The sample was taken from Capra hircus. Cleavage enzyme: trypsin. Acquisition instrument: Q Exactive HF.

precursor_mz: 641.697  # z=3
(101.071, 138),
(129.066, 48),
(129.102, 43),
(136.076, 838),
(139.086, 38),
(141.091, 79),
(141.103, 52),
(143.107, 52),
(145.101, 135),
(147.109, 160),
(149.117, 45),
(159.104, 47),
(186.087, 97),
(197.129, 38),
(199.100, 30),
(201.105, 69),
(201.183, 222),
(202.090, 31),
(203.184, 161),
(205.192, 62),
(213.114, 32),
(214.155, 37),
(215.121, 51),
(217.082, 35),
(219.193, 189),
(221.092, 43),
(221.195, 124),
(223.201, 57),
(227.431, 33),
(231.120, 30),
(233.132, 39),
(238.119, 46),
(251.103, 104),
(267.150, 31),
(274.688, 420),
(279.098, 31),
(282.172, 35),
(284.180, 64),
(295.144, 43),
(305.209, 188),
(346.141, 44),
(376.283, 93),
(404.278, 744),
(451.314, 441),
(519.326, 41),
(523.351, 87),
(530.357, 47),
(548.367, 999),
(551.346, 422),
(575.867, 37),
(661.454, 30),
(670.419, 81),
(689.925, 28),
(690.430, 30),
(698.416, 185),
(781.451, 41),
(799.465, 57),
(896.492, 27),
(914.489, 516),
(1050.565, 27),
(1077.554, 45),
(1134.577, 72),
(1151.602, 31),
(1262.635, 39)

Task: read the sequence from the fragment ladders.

The 3+ precursor at m/z 641.697 corresponds to a neutral mass of 1922.069 Da.

y ions: C-terminus first, starting mass water plus a proton (19.018):
y1 451.314: +432.296 = K(+304.21)
y2 548.367: +97.053 = P
y3 661.454: +113.087 = L/I
From: last y ion; to: whole peptide (MH+); difference: 1261.62 = an open gap

b series from the N-terminal end, starting value H+ (1.007):
b1 404.278: +403.271 = V with the terminal +304.21
b2 551.346: +147.068 = F
b3 698.416: +147.070 = F
b4 799.465: +101.049 = T
b5 914.489: +115.024 = D
b6 1077.554: +163.065 = Y
b7 1134.577: +57.023 = G
b8 1262.635: +128.058 = Q
Gap from the last b ion to MH+ - H2O: 642.43 = an open gap

With a calculated mass of 1922.076 Da, (+304.21)-VFFTDYGQIPK(+304.21) is the matched peptide. Telling L from I takes more than these masses.

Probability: 99%
Peak identities:
immonium Q: 101.07
immonium Y: 136.08
internal GQ: 186.09
internal TD: 217.08
internal YG: 221.09
internal DY-CO: 251.10
internal FF-CO: 267.15
y2^2: 274.69
internal DY: 279.10
internal FF: 295.14
a1: 376.28
b1: 404.28
y1: 451.31
a2: 523.35
y2-H2O: 530.36
y2: 548.37
b2: 551.35
y3: 661.45
a3: 670.42
b3: 698.42
b4-H2O: 781.45
b4: 799.47
b5-H2O: 896.49
b5: 914.49
b6: 1077.55
b7: 1134.58
b8: 1262.64